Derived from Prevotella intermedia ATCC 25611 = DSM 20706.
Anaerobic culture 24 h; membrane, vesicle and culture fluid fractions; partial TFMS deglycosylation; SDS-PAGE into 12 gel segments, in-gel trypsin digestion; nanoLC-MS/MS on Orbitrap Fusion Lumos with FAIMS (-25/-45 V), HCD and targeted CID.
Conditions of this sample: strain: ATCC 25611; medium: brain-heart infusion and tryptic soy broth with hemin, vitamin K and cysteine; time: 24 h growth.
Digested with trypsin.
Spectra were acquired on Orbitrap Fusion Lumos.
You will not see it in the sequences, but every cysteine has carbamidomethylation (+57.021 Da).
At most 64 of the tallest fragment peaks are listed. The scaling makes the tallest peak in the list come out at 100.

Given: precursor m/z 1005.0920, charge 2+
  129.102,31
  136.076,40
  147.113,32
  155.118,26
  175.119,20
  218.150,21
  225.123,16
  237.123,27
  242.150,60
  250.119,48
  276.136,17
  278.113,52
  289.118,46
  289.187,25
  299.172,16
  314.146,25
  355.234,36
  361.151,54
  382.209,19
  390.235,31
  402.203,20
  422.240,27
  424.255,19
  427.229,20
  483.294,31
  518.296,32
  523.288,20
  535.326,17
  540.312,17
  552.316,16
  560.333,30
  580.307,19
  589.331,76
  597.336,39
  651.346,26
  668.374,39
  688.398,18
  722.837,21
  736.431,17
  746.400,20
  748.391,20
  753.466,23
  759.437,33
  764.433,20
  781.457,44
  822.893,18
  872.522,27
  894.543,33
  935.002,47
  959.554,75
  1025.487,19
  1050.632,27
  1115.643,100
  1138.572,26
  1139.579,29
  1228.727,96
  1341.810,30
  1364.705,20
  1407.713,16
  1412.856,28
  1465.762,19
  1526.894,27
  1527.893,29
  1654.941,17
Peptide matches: {"[Delta:H(2)C(2)]-SKLGANAILGVSLAVAQTAAK": "70%"}
Observed mass: 2008.169 Da
Explained peaks: 129.102 [y1-18] | 147.113 [y1] | 218.150 [y2] | 225.123 [b2-17] | 242.150 [b2] | 289.187 [y3] | 299.172 [internal NAI] | 314.146 [internal GANA] | 355.234 [b3] | 390.235 [y4] | 483.294 [b5] | 518.296 [y5] | 560.333 [b12-18(2+)] | 580.307 [b6-17] | 589.331 [y6] | 597.336 [b6] | 651.346 [b7-17] | 668.374 [b7] | 688.398 [y7] | 753.466 [a8] | 759.437 [y8] | 764.433 [b8-17] | 781.457 [b8] | 872.522 [y9] | 894.543 [b9] | 959.554 [y10] | 1050.632 [b11] | 1115.643 [y12] | 1228.727 [y13] | 1341.810 [y14] | 1412.856 [y15] | 1526.894 [y16] | 1527.893 [y16+i] | 1654.941 [y18]